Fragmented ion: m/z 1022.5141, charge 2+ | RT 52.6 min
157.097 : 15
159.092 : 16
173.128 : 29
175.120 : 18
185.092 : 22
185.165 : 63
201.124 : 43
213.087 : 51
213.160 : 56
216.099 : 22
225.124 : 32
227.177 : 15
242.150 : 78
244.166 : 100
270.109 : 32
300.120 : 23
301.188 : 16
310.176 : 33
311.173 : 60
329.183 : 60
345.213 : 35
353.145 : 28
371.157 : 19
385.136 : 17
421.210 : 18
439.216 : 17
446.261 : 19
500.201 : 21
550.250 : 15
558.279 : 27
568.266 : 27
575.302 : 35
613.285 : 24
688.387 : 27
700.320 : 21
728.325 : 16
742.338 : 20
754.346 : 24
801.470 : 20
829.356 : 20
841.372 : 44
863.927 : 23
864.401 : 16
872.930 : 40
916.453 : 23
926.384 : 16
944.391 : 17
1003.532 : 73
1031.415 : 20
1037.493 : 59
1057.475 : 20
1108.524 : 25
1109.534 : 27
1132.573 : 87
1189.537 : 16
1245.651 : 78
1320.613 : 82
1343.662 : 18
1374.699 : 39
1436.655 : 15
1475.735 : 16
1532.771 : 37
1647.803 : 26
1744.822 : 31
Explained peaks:
y2 +PK: 244.166
y9: 1003.532
y10 +E: 1132.573
y11 +L: 1245.651
y12 +E: 1374.699
y13 +T: 1475.735
y14 +G: 1532.771
y15 +D: 1647.803
y16++ +P: 872.930
y17++ +S: 916.453
b2 +VI: 213.160
y10-NH3++: 558.279
y16-H2O++: 863.927
a2: 185.165
int. PDG: 270.109
int. SPD: 300.120
int. PDGT: 371.157
int. PDGTE: 500.201
int. PDGTEL: 613.285
Call: VISPDGTELESEIIETSPK (prob. 0.90)
Mods: none; Molecular formula: C88H146N20O35; Theoretical neutral mass: 2043.0259 Da; Precursor error: -6.0 ppm; Measured neutral mass: 2043.014 Da; Order not shown by the fragments: V1-I2, S11-S17, P18-K19

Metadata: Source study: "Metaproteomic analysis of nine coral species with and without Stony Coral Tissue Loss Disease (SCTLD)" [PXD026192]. Conditions of this sample: organism: Pseudodiploria clivosa; material: coral nubbin (tissue with skeleton). Protease for the digest: trypsin. MS used: Orbitrap Fusion Lumos.